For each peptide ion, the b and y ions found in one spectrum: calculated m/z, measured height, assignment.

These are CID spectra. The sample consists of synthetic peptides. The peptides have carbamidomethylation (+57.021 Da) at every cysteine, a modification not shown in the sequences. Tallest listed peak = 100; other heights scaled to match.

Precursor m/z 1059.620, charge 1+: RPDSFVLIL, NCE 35
369.19	47	b3
456.22	8	b4
457.34	2	y4
603.29	8	b5
702.36	31	b6
815.44	61	b7
903.52	2	y8
928.53	100	b8

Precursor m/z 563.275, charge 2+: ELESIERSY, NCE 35
182.08	13	y1
243.13	5	b2
269.11	19	y2
372.18	5	b3
377.69	2	y6²⁺
425.21	32	y3
442.21	10	y7²⁺
459.21	16	b4
472.74	18	b8²⁺
554.26	100	y4
572.29	2	b5
667.34	16	y5
701.34	4	b6
754.37	30	y6
857.44	12	b7
883.42	13	y7
944.47	12	b8

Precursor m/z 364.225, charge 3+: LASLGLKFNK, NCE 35
185.13	10	b2
353.72	1	y6²⁺
410.26	2	y7²⁺
453.77	100	y8²⁺
489.29	65	y9²⁺

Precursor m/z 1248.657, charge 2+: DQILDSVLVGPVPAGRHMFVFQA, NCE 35
470.26	4	b4
585.29	5	b5
611.32	3	y5
672.32	2	b6
728.88	1	y13²⁺
742.36	2	y6
757.39	3	y14²⁺
771.39	8	b7
806.92	2	y15²⁺
863.47	5	y16²⁺
877.98	3	b17²⁺
879.42	5	y7
884.47	11	b8
913.00	6	y17²⁺
943.50	9	b18²⁺
956.52	35	y18²⁺
983.54	12	b9
1014.03	4	y19²⁺
1017.04	32	b19²⁺
1035.52	6	y8
1040.56	4	b10
1066.57	58	b20²⁺
1070.57	4	y20²⁺
1092.54	15	y9
1127.11	7	y21²⁺
1137.61	2	b11
1140.10	19	b21²⁺
1163.58	3	y10
1191.14	27	y22²⁺
1204.13	64	b22²⁺
1236.68	1	b12
1260.63	45	y11
1333.74	4	b13
1359.70	2	y12
1404.77	2	b14
1456.75	27	y13
1513.77	100	y14
1612.84	21	y15
1617.90	7	b16
1725.93	16	y16
1754.95	5	b17
1824.99	2	y17
1886.00	4	b18
1912.03	3	y18

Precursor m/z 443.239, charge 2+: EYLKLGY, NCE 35
182.08	14	y1
239.10	11	y2
293.11	2	b2
297.19	3	y5²⁺
352.19	100	y3
480.28	75	y4
593.37	13	y5
704.40	1	b6

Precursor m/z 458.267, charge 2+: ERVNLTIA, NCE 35
203.14	13	y2
304.19	5	y3
357.20	7	b6²⁺
413.74	100	b7²⁺
417.27	2	y4
499.26	2	b4
612.35	11	b5
713.39	31	b6
826.48	5	b7

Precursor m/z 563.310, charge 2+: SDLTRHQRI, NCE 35
405.74	25	y6²⁺
416.26	3	y3
417.20	1	b4
419.71	2	b7²⁺
462.28	100	y7²⁺
497.76	14	b8²⁺
553.32	8	y4
573.30	3	b5
710.36	3	b6
838.42	2	b7